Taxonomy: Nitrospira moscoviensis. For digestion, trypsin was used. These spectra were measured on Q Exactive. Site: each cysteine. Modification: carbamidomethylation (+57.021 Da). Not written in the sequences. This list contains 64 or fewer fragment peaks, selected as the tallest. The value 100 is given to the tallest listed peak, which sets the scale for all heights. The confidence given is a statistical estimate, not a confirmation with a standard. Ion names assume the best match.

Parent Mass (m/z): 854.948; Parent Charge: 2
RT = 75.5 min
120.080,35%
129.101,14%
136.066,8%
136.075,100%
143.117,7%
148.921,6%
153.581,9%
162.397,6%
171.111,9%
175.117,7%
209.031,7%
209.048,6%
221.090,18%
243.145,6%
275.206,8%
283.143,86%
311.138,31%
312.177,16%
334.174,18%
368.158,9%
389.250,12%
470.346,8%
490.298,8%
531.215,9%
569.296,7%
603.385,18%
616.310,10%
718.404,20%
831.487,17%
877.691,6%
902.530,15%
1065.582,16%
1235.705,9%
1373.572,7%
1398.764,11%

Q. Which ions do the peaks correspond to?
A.
275.206,y2+
389.250,y3+
490.298,y4+
603.385,y5+
718.404,y6+
831.487,y7+
902.530,y8+
1065.582,y9+
1235.705,y11+
1398.764,y12+
311.138,b2+
531.215,b4+
129.101,y1-H2O+
283.143,a2+
143.117,internal GL-CO
171.111,internal GL
221.090,internal YG
243.145,internal NK
334.174,internal YGL
368.158,internal FYG
120.080,F immonium
136.075,Y immonium

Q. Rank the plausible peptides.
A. {"YFYGLYAIDLTNKK": "99%"}